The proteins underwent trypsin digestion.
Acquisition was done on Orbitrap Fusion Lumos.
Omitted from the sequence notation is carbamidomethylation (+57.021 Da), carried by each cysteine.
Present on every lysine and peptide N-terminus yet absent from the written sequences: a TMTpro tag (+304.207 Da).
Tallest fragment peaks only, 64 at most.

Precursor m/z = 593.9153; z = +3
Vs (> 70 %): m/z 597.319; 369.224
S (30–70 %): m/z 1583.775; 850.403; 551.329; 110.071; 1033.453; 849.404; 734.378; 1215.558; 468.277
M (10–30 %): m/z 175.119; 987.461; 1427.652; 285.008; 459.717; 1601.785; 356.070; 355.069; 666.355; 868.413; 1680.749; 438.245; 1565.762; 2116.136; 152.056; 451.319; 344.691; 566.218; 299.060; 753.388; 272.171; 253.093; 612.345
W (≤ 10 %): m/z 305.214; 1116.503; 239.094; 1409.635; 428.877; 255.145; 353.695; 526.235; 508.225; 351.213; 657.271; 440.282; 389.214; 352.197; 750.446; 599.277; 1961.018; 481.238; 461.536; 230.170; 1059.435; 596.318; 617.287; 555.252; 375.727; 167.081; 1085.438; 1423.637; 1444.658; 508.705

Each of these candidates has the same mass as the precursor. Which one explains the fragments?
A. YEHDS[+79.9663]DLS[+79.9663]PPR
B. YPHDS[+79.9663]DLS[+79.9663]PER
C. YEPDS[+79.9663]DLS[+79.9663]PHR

Choice A (YEHDS[+79.9663]DLS[+79.9663]PPR).

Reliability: high
Fragment ions: 110.071 imm. H, 175.119 y(1), 253.093 internal-HD, 255.145 y(2)-NH3, 272.171 y(2), 305.214 whole tag, 351.213 y(3)-H2O, 352.197 y(3)-NH3, 369.224 y(3), 438.245 y(4)-H3PO4, 440.282 a(1), 459.717 b(5)-H3PO4++, 468.277 b(1), 508.705 b(5)++, 551.329 y(5)-H3PO4, 566.218 b(6)++, 597.319 b(2), 657.271 b(8)-H3PO4++, 666.355 y(6)-H3PO4, 734.378 b(3), 849.404 b(4), 1033.453 b(6)-H3PO4, 1085.438 y(9)-H3PO4